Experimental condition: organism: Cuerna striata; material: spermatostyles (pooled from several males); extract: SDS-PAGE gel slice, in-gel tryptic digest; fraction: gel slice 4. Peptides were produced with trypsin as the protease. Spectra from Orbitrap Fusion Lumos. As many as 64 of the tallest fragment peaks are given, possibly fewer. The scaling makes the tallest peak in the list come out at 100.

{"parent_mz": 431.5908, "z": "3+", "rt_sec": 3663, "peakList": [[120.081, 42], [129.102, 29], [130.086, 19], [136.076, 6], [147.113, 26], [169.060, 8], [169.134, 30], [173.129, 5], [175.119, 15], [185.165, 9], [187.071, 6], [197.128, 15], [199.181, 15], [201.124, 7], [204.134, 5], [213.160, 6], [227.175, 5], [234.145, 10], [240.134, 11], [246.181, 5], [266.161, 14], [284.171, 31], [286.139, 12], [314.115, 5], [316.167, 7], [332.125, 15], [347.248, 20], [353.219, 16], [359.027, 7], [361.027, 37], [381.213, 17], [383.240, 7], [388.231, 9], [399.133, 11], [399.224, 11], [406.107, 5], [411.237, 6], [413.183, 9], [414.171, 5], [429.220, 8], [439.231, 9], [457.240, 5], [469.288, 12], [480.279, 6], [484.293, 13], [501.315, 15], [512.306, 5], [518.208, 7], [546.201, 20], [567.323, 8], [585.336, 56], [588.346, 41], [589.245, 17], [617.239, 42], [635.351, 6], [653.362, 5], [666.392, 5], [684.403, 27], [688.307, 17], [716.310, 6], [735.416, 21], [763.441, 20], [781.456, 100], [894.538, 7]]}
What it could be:
1. EGVILPVTTVHK (confidence 99%)
Chemical formula: C59H101N15O17
Bonds covered: 10 of 11
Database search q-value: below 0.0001
Assigned peaks: y1 = 147.11 | y2 = 284.17 | y3 = 383.24 | y4 = 484.29 | y5 = 585.34 | y6 = 684.40 | y7 = 781.46 | y8 = 894.54 | b2 = 187.07 | b3 = 286.14 | b4 = 399.22 | b5 = 512.31 | y1-H2O = 129.10 | y1-NH3 = 130.09 | y2-H2O = 266.16 | y5-H2O = 567.32 | y6-H2O = 666.39 | y7-H2O = 763.44 | b2-H2O = 169.06 | b4-H2O = 381.21 | int(TTVH) = 439.23 | int(PVTTVH) = 635.35